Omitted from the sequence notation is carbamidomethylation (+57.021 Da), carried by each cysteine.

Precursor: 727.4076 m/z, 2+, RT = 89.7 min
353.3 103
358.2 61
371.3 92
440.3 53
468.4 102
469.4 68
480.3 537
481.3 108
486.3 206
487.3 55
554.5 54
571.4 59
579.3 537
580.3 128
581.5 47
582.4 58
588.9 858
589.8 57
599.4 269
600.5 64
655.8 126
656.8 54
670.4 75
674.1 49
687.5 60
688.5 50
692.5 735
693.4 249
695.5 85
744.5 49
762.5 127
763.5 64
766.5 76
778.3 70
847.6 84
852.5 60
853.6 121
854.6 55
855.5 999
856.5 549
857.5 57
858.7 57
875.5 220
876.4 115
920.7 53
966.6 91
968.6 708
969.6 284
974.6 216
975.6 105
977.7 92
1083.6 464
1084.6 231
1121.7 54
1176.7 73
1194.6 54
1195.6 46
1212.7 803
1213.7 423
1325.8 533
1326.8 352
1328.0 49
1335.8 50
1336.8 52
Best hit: KLEDLYLVFASR
Estimated confidence: firm
Calculated monoisotopic mass: 1452.7977 Da
Precursor error: +2.0 ppm
Cleavages seen: 9 of 11
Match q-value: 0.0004
Species: Mesomycoplasma hyopneumoniae
Order taken from the database: A10-R12
Assignments:
353.3 103 b3-H2O+
358.2 61 n/a
371.3 92 b3+
440.3 53 n/a
468.4 102 b4-H2O+
469.4 68 n/a
480.3 537 y4+
481.3 108 y4+ isotope
486.3 206 b4+
487.3 55 b4+ isotope
554.5 54 n/a
571.4 59 a5+
579.3 537 y5+
580.3 128 y5+ isotope
581.5 47 n/a
582.4 58 b5-NH3+
588.9 858 n/a
589.8 57 n/a
599.4 269 b5+
600.5 64 b5+ isotope
655.8 126 n/a
656.8 54 n/a
670.4 75 n/a
674.1 49 n/a
687.5 60 n/a
688.5 50 n/a
692.5 735 y6+
693.4 249 y6+ isotope
695.5 85 n/a
744.5 49 b6-H2O+
762.5 127 b6+
763.5 64 b6+ isotope
766.5 76 n/a
778.3 70 n/a
847.6 84 n/a
852.5 60 n/a
853.6 121 n/a
854.6 55 n/a
855.5 999 y7+
856.5 549 y7+ isotope
857.5 57 n/a
858.7 57 n/a
875.5 220 b7+
876.4 115 b7+ isotope
920.7 53 n/a
966.6 91 n/a
968.6 708 y8+
969.6 284 y8+ isotope
974.6 216 b8+
975.6 105 b8+ isotope
977.7 92 n/a
1083.6 464 y9+
1084.6 231 y9+ isotope
1121.7 54 b9+
1176.7 73 n/a
1194.6 54 y10-H2O+
1195.6 46 n/a
1212.7 803 y10+
1213.7 423 y10+ isotope
1325.8 533 y11+
1326.8 352 y11+ isotope
1328.0 49 n/a
1335.8 50 n/a
1336.8 52 n/a

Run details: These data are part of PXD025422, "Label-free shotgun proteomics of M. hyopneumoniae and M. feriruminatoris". Species listed for the study: Mesomycoplasma hyopneumoniae 232 and Mycoplasma feriruminatoris. Whole-proteome label-free shotgun comparison of a slow-growing mycoplasma (M. hyopneumoniae) and a fast-growing one (M. feriruminatoris) to study proteome features linked to growth rate. Cells of each species were grown in their own medium, lysed with urea or SDS buffer, with two biological replicates per condition and species. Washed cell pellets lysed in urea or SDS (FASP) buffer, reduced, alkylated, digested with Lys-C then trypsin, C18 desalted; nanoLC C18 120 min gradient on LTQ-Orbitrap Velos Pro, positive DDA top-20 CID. Recorded for this sample: strain: 232; material: cells; medium: Hayflick medium without glucose with 0.5% sodium pyruvate; time: 48 h growth. Protease for the digest: trypsin. Instrument: LTQ Orbitrap Velos, CID. Fragment m/z values are accurate only to about 0.5.